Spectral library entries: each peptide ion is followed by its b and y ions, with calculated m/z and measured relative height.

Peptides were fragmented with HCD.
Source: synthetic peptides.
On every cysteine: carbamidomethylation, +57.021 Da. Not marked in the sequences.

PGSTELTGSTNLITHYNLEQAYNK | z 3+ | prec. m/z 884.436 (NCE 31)
(1034.011, 100) [y18 2+] (261.156, 94) [y2] (242.114, 75) [b3]
(472.204, 75) [b5] (983.487, 74) [y17 2+] (1380.654, 66) [y11]
(155.081, 66) [b2] (1090.553, 64) [y19 2+] (424.219, 57) [y3]
(585.288, 54) [b6] (1142.548, 54) [y9] (979.484, 44) [y8]
(1279.607, 42) [y10] (690.831, 38) [y11 2+] (495.256, 38) [y4]
(147.113, 32) [y1] (640.307, 31) [y10 2+] (686.336, 31) [b7]
(623.315, 30) [y5] (752.357, 27) [y6] (1158.564, 26) [b12]
(343.161, 24) [b4] (1205.598, 23) [y21 2+] (1277.625, 23) [y23 2+]
(1155.074, 22) [y20 2+] (1045.480, 19) [b11] (747.373, 18) [y12 2+]
(865.441, 17) [y7] (1079.027, 17) [b20 2+] (893.934, 17) [b17 2+]
(950.476, 16) [b18 2+] (954.976, 16) [y16 2+] (1014.997, 16) [b19 2+]
(1493.738, 15) [y12] (1114.545, 15) [b21 2+] (1271.648, 14) [b13]
(911.460, 13) [y15 2+] (1249.114, 12) [y22 2+] (755.381, 12) [b15 2+]
(830.389, 9) [b9] (836.912, 9) [b16 2+] (743.357, 9) [b8]
(860.936, 7) [y14 2+] (131.081, 5) [y2 2+]

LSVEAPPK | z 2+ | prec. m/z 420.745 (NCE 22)
(640.366, 100) [y6] (727.398, 92) [y7] (201.123, 56) [b2]
(541.298, 46) [y5] (341.218, 38) [y3] (412.255, 36) [y4]
(320.687, 25) [y6 2+] (244.166, 5) [y2] (364.203, 4) [y7 2+]
(429.234, 4) [b4] (500.271, 3) [b5] (300.192, 2) [b3]
(147.113, 2) [y1] (597.324, 1) [b6] (694.377, 1) [b7]

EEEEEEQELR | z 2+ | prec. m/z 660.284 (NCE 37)
(674.347, 100) [y5] (803.389, 100) [y6] (259.092, 74) [b2]
(288.203, 73) [y2] (932.432, 72) [y7] (175.119, 72) [y1]
(545.304, 70) [y4] (1061.475, 66) [y8] (417.246, 40) [y3]
(388.135, 14) [b3] (1190.517, 4) [y9]

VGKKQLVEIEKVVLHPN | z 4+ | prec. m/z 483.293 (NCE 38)
(230.114, 100) [y2] (579.325, 17) [y5] (654.430, 17) [b6]
(678.393, 13) [y6] (367.172, 10) [y3] (133.061, 9) [y1]
(480.257, 8) [y4] (626.885, 6) [b11 2+] (806.488, 5) [y7]
(676.419, 5) [b12 2+] (541.346, 5) [b5] (441.774, 5) [b8 2+]
(882.541, 5) [b8] (753.498, 4) [b7] (638.867, 3) [y11 2+]
(157.097, 3) [b2] (695.409, 3) [y12 2+] (935.531, 3) [y8]
(589.332, 3) [y10 2+] (403.748, 3) [y7 2+] (377.253, 3) [b7 2+]
(823.485, 3) [y14 2+] (611.031, 3) [y16 3+] (413.287, 2) [b4]
(562.837, 2) [b10 2+] (995.625, 2) [b9] (725.953, 2) [b13 2+]
(1048.615, 2) [y9] (327.719, 2) [b6 2+] (498.316, 2) [b9 2+]
(524.811, 2) [y9 2+] (1124.667, 2) [b10] (759.438, 1) [y13 2+]
(1177.658, 1) [y10]